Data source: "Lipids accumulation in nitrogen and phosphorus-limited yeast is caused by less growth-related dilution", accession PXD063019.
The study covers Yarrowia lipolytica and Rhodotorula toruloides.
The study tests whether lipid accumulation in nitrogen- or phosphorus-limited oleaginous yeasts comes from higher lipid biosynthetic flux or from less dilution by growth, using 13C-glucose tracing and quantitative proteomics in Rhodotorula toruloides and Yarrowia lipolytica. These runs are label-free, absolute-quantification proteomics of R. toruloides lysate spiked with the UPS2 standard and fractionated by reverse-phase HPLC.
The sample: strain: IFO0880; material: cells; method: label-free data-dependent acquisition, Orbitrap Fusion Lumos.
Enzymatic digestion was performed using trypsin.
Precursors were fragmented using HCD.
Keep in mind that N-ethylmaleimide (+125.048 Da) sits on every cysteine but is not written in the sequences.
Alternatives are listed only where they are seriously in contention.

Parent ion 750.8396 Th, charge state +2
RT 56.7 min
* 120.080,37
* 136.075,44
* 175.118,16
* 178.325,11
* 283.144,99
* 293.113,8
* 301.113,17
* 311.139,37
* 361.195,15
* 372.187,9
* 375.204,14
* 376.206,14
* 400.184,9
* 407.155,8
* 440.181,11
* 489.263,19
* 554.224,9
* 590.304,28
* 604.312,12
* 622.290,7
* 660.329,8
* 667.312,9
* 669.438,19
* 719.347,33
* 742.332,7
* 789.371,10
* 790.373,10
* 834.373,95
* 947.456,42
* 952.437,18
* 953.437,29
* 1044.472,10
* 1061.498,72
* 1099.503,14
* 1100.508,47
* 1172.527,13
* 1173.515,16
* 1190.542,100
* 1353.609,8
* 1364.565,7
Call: FYENLDETQWR
Estimated confidence: confident
Other candidates: nothing close
Formula: C68H93N17O22 | Precursor error: -2.3 ppm | Intensity explained: 72% | Bonds covered: 9 of 10 | Order taken from the database: T8-Q9
Annotation:
* 120.080,37 (imm. F)
* 136.075,44 (imm. Y)
* 175.118,16 (y1)
* 178.325,11 (?)
* 283.144,99 (a2)
* 293.113,8 (internal YE)
* 301.113,17 (?)
* 311.139,37 (b2)
* 361.195,15 (y2)
* 372.187,9 (?)
* 375.204,14 (?)
* 376.206,14 (?)
* 400.184,9 (?)
* 407.155,8 (internal YEN)
* 440.181,11 (b3)
* 489.263,19 (?)
* 554.224,9 (b4)
* 590.304,28 (y4)
* 604.312,12 (?)
* 622.290,7 (?)
* 660.329,8 (?)
* 667.312,9 (b5)
* 669.438,19 (?)
* 719.347,33 (y5)
* 742.332,7 (parent-NH3^2)
* 789.371,10 (?)
* 790.373,10 (?)
* 834.373,95 (y6)
* 947.456,42 (y7)
* 952.437,18 (?)
* 953.437,29 (?)
* 1044.472,10 (y8-NH3)
* 1061.498,72 (y8)
* 1099.503,14 (?)
* 1100.508,47 (?)
* 1172.527,13 (y9-H2O)
* 1173.515,16 (y9-NH3)
* 1190.542,100 (y9)
* 1353.609,8 (y10)
* 1364.565,7 (?)
Likely co-fragmented peptide: GGADVFYEGEIADR [z=2] - 301.113 b4; 400.184 b5; 660.329 y6; 789.371 y7; 952.437 y8; 1099.503 y9